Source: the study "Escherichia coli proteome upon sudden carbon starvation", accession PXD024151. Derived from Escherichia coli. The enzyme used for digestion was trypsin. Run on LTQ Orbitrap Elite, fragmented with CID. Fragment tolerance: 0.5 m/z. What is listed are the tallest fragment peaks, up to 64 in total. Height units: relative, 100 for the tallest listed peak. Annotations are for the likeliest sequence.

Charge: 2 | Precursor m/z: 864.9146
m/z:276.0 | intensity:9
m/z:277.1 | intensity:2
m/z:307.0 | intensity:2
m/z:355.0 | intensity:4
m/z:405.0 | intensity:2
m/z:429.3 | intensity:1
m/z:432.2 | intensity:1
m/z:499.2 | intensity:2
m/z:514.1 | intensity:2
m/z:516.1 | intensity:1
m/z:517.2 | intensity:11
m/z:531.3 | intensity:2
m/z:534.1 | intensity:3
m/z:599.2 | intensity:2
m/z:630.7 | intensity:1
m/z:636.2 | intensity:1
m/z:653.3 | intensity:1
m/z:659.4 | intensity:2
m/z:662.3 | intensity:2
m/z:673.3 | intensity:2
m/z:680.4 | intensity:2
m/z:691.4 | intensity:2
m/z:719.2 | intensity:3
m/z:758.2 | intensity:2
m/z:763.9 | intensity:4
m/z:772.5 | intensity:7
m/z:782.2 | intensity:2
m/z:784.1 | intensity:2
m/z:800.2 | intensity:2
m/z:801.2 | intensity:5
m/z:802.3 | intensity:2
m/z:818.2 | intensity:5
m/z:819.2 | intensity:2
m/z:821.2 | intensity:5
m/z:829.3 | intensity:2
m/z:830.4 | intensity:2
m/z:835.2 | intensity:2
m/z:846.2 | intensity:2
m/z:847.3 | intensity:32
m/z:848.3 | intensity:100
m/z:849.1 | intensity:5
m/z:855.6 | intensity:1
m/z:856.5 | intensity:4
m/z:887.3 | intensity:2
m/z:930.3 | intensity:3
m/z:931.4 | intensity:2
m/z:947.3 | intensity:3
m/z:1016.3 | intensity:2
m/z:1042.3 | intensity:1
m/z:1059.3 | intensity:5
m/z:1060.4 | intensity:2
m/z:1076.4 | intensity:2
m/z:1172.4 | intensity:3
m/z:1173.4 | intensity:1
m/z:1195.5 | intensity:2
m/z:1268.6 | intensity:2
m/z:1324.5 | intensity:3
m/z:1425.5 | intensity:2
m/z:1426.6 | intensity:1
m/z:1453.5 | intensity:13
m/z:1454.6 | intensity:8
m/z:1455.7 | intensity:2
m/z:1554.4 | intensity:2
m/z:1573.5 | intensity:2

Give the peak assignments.
276.0 y2 +TR, 405.0 y3 +E, 534.1 y4 +E, 818.2 y6 +QR, 947.3 y7 +E, 772.5 y12++, 829.3 y13++ +N, 782.2 b7, 1195.5 b10 +EQR, 1324.5 b11 +E, 1453.5 b12 +E, 517.2 y4-NH3, 801.2 y6-NH3, 930.3 y7-NH3, 1059.3 y8-NH3, 1172.4 y9-NH3, 1425.5 a12, 802.3 y6-NH3 13C, 819.2 y6 13C, 931.4 y7-NH3 13C, 1060.4 y8-NH3 13C, 1173.4 y9-NH3 13C, 1454.6 b12 13C

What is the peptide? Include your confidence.
ANPEQLEEQREETR [secure, 99%]

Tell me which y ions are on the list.
y2, y3, y4, y6, y7, y12 and y13.